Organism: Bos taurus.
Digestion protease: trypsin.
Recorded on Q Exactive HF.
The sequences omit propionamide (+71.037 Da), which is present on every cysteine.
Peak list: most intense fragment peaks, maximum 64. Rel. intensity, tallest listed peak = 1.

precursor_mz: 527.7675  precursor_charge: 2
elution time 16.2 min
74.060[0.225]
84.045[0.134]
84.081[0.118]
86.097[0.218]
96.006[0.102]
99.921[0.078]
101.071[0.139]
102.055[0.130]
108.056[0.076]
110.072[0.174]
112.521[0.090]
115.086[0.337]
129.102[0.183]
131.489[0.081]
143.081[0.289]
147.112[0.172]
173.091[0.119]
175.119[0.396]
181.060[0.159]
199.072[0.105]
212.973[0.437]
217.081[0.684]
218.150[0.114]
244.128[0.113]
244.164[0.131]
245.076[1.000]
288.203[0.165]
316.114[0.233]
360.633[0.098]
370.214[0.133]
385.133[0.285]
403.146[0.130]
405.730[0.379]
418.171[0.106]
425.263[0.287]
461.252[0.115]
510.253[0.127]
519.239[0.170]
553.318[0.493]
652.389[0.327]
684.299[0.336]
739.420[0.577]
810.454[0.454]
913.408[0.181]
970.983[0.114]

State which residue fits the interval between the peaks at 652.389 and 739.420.
The peaks are 87.031 apart, matching serine (S) with residue mass 87.032.

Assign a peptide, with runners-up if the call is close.
  DEASVQHIR: 0.99

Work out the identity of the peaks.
{"imm E-H2O": 84.045, "imm L/I": 86.097, "imm Q": 101.071, "imm E": 102.055, "imm H": 110.072, "y1": 175.119, "a2": 217.081, "b2": 245.076, "y2": 288.203, "b3": 316.114, "y6(2+)": 370.214, "b4-H2O": 385.133, "b4": 403.146, "y7(2+)": 405.730, "y3": 425.263, "y8-H2O(2+)": 461.252, "y4": 553.318, "y5": 652.389, "y6": 739.420, "y7": 810.454}
Probably co-isolated: AATQCEFSK (2+, m/z 528.25): b2 143.081, y1 147.112, b3 244.128, y4 510.253, y5 684.299, y7 913.408